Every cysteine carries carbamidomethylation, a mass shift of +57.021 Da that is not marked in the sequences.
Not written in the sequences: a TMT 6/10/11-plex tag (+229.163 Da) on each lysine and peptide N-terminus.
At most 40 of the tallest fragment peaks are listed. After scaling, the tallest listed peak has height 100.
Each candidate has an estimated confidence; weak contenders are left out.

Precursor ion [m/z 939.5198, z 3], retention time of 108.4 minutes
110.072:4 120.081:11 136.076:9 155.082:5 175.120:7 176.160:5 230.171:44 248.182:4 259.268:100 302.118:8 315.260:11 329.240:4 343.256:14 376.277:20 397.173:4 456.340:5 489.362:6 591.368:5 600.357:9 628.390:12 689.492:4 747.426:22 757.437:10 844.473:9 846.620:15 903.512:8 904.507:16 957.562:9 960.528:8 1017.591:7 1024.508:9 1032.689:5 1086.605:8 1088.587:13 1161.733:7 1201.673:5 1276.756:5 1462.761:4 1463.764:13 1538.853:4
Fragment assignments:
y1 +K: 376.277
y2 +L: 489.362
y3 +K: 846.620
y5 +AD: 1032.689
y6 +E: 1161.733
y7 +D: 1276.756
y9 +FD: 1538.853
b1 +I: 343.256
b2 +I: 456.340
b6: 903.512
a1: 315.260
immonium F: 120.081
immonium Y: 136.076
intact tag: 230.171
Shortlist:
#1 IIGNEFIYVFDDEADKLK (0.90)
Mods: only the fixed ones; Molecular formula: C123[13C]12H209N24[15N]3O37; Theoretical neutral mass: 2815.5616 Da; Cleavages seen: 10 of 17; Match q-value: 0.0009; Taxon: Bacillus subtilis

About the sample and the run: Species of origin: Bacillus subtilis PY79. Enzymatic digestion was performed using trypsin. Source instrument: Orbitrap Fusion.